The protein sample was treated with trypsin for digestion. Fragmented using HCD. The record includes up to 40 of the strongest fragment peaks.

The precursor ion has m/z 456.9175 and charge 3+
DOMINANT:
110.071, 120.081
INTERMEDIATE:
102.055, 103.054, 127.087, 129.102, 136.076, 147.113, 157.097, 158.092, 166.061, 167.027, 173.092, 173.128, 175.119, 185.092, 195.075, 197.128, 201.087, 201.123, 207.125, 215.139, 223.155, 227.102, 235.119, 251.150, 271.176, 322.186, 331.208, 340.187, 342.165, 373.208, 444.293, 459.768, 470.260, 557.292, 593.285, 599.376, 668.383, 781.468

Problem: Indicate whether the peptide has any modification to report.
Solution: Yes, it is modified: cyclisation to pyroglutamate on the N-terminus.

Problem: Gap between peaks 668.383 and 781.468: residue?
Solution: gap=113.085; residue=leucine or isoleucine (L/I); residue mass=113.084

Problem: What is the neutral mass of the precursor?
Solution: The m/z less the proton mass (1.00728), all multiplied by 3, is 1367.731 Da.

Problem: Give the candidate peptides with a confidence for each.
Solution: [-17.0265]-QELPHLSHLGVR (confidence 0.99)

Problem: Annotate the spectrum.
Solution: {"y1 +R": 175.119, "y3 +GV": 331.208, "y4 +L": 444.293, "y6 +SH": 668.383, "y7 +L": 781.468, "y8²⁺ +H": 459.768, "y1-NH3": 158.092, "internal-ELP": 340.187, "imm(E)": 102.055, "imm(H)": 110.071}